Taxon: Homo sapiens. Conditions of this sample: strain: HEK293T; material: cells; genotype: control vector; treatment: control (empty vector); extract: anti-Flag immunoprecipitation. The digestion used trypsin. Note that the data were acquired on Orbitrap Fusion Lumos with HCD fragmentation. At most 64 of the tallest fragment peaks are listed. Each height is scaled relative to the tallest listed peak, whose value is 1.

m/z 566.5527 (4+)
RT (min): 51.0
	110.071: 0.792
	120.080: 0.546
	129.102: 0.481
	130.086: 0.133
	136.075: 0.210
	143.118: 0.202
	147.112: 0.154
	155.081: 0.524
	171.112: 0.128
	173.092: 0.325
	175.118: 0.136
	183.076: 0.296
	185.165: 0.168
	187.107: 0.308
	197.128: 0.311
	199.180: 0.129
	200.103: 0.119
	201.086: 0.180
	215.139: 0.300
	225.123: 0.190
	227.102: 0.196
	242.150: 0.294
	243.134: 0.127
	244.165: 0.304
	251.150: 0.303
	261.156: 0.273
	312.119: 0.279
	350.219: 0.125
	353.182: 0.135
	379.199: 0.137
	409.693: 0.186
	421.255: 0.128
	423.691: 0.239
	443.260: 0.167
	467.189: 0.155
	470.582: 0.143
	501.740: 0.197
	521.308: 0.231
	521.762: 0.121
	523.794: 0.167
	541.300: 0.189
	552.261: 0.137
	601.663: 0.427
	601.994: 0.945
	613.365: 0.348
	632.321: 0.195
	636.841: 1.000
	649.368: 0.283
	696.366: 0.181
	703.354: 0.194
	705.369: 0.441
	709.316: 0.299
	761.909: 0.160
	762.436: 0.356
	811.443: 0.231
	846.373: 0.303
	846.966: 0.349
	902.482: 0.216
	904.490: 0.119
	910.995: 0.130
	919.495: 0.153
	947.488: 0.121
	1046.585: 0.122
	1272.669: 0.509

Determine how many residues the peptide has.
Peptide length = 20 residues.

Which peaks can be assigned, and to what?
- y1, 147.112
- y3, 261.156
- y5, 521.308
- y6, 649.368
- y9, 1046.585
- y9^2+, 523.794
- y11, 1272.669
- y11^2+, 636.841
- y12^2+, 705.369
- y12^3+, 470.582
- y13^2+, 761.909
- y14^2+, 811.443
- y14^3+, 541.300
- y15^2+, 846.966
- y16^2+, 910.995
- b2, 201.086
- y1-H2O, 129.102
- y1-NH3, 130.086
- y2-NH3, 187.107
- y12-H2O^2+, 696.366
- y16-NH3^2+, 902.482
- b2-H2O, 183.076
- b3-H2O, 312.119
- a2, 173.092
- int. AV-CO, 143.118
- int. AV, 171.112
- int. QA, 200.103
- int. EL-CO, 215.139
- int. EL-H2O, 225.123
- int. PE, 227.102
- int. LQ, 242.150
- int. EL, 243.134
- int. LH, 251.150
- int. VLH, 350.219
- int. AVLH, 421.255
- immonium H, 110.071
- immonium F, 120.080

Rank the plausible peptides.
  EAELQAVLHPEFHIQFLGGK - 99%